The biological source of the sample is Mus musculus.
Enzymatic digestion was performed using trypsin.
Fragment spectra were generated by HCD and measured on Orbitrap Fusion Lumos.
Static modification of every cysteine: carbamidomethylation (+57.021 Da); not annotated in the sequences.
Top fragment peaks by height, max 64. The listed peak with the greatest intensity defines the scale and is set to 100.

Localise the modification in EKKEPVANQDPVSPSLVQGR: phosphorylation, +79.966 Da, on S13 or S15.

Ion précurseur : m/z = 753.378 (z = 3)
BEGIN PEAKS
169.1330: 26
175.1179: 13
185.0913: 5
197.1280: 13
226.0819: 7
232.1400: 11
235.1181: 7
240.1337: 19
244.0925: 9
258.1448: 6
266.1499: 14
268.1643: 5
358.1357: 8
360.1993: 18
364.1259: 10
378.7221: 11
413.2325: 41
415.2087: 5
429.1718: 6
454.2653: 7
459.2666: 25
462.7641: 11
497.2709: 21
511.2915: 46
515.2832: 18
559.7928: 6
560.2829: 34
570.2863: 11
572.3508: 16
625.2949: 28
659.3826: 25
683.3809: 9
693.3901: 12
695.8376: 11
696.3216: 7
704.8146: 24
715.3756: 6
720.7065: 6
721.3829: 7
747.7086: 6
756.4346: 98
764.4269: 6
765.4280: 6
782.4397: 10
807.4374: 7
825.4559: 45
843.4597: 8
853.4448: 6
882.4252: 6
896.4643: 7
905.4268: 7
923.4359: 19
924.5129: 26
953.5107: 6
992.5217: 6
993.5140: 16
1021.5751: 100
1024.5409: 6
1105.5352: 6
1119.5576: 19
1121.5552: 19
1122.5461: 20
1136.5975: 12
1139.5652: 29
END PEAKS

The location is S13: EKKEPVANQDPVS(+79.97)PSLVQGR. The modification must be on S13, not on S15, to fit y7 2+ at 378.7221, y6 at 659.3826 and y7 at 756.4346.

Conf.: firm
Fragment matches:
| m/z | ion |
|---|---|
| 169.1330 | int. PV-CO |
| 175.1179 | y1 |
| 185.0913 | int. PS |
| 197.1280 | int. PV |
| 232.1400 | y2 |
| 240.1337 | b2-H2O |
| 244.0925 | int. QD |
| 258.1448 | b2 |
| 268.1643 | int. PVA |
| 358.1357 | int. NQD |
| 360.1993 | y3 |
| 364.1259 | int. PVS(+79.97) |
| 378.7221 | y7 2+ |
| 413.2325 | y8-H3PO4 2+ |
| 429.1718 | int. ANQD |
| 454.2653 | int. KEPV |
| 459.2666 | y4 |
| 462.7641 | y9-H3PO4 2+ |
| 497.2709 | b4-H2O |
| 511.2915 | y10-H3PO4 2+ |
| 515.2832 | b4 |
| 560.2829 | y10 2+ |
| 570.2863 | b10 2+ |
| 572.3508 | y5 |
| 625.2949 | int. PVANQD |
| 659.3826 | y6 |
| 693.3901 | b6-H2O |
| 747.7086 | precursor-NH3 3+ |
| 756.4346 | y7 |
| 764.4269 | b7-H2O |
| 782.4397 | b7 |
| 825.4559 | y8-H3PO4 |
| 905.4268 | y8-H2O |
| 923.4359 | y8 |
| 924.5129 | y9-H3PO4 |
| 993.5140 | b19-H3PO4 2+ |
| 1021.5751 | y10-H3PO4 |
| 1024.5409 | b9 |
| 1119.5576 | y10 |
| 1121.5552 | b10-H2O |
| 1122.5461 | b10-NH3 |
| 1136.5975 | y11-H3PO4 |
| 1139.5652 | b10 |